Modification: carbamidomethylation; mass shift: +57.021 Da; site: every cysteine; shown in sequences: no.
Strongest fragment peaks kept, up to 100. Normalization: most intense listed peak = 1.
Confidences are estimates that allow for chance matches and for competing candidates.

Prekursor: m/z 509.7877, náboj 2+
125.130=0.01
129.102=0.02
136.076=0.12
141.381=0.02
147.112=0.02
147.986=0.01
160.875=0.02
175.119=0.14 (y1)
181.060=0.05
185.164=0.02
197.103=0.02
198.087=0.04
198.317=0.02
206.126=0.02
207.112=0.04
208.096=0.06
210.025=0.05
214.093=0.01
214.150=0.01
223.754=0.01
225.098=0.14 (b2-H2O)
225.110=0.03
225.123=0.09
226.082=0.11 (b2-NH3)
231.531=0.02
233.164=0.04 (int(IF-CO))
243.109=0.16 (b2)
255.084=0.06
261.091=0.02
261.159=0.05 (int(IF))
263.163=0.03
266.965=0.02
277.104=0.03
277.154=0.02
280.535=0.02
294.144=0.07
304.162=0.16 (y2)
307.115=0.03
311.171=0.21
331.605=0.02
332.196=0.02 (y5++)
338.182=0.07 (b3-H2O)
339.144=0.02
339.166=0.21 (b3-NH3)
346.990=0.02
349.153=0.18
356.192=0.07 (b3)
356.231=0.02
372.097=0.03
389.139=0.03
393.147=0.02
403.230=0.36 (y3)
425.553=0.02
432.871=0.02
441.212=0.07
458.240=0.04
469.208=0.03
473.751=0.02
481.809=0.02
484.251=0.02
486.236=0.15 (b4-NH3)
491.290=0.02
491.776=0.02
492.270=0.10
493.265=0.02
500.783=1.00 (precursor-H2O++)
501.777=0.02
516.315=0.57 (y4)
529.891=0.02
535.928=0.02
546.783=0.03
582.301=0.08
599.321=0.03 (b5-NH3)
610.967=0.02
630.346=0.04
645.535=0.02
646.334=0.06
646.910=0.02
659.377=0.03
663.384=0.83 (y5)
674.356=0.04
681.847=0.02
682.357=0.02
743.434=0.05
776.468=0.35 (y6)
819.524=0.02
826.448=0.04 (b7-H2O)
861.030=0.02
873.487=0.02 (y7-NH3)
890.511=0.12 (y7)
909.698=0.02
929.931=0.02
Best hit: QNIFLVER
Conf.: very strong
Not ruled out: none found
Mods: none | Formula: C46H75N13O13 | Calculated monoisotopic mass: 1017.5607 Da | Mass error: +0.1 ppm | Intensity explained: 65% | Cleavages seen: 7 of 7 | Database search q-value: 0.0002 | Protein match: Hydrogenase, group 4, EchE subunit (cbdbA850, A0A916NUZ4) | Residues: 55-62 | Organism: Dehalococcoides mccartyi | Order not fixed by the main ion series: none

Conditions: Sample origin: Dehalococcoides mccartyi CBDB1. Sample details: strain: CBDB1; material: cells; medium: carbonate-buffered synthetic medium with acetate, hydrogen and 1,2,3-trichlorobenzene. Digestion was done with trypsin.